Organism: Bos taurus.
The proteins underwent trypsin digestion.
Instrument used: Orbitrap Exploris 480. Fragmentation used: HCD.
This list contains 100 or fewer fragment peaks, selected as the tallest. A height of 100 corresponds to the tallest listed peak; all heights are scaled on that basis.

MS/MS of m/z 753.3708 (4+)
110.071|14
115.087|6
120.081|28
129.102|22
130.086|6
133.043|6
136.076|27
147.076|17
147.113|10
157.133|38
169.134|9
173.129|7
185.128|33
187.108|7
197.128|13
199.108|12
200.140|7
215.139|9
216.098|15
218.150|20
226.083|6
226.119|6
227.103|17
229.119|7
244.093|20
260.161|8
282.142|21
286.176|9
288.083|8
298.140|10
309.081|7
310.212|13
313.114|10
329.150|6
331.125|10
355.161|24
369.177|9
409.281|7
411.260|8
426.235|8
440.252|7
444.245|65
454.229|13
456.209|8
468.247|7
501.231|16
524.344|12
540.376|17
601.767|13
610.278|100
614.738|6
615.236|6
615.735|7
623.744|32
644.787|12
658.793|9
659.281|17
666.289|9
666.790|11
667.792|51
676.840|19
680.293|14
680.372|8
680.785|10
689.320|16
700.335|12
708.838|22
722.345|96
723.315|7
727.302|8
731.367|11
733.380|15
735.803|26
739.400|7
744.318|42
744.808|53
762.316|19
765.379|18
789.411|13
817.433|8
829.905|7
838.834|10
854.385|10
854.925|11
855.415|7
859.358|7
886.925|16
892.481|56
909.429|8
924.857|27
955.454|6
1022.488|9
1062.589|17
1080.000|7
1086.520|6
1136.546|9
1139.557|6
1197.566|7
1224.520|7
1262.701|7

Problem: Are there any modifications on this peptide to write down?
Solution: Yes, modified as follows: oxidation on M18.

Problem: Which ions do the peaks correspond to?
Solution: y1 +K = 147.113, y2 +A = 218.150, y4 +PE = 444.245, y6 +HV = 680.372, y7 +H = 817.433, y12^2 = 708.838, y13^2 +L = 765.379, y14^2 +E = 829.905, y15^2 +N = 886.925, y18^2 +GDV = 1022.488, y19^2 +D = 1080.000, y20^2 +L = 1136.546, b2 +AI = 185.128, b3 +T = 286.176, b7 = 739.400, b11 = 1139.557, b26^3 = 955.454, y1-H2O = 129.102, y1-NH3 = 130.086, y2-H2O = 200.140, y4-H2O = 426.235, y12-CH4SO^2 = 676.840, y13-CH4SO^2 = 733.380, y15-CH4SO^2 = 854.925, a2 = 157.133, int DGD = 288.083, int PEA = 298.140, int PEQ = 355.161, int PEQV = 454.229, int TPEQ = 456.209, imm(H) = 110.071

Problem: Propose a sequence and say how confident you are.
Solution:
1. AITPEQVLDGDVNELTDM(ox)VHHHVPEAK | 0.99

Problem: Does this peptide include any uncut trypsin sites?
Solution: No site was missed.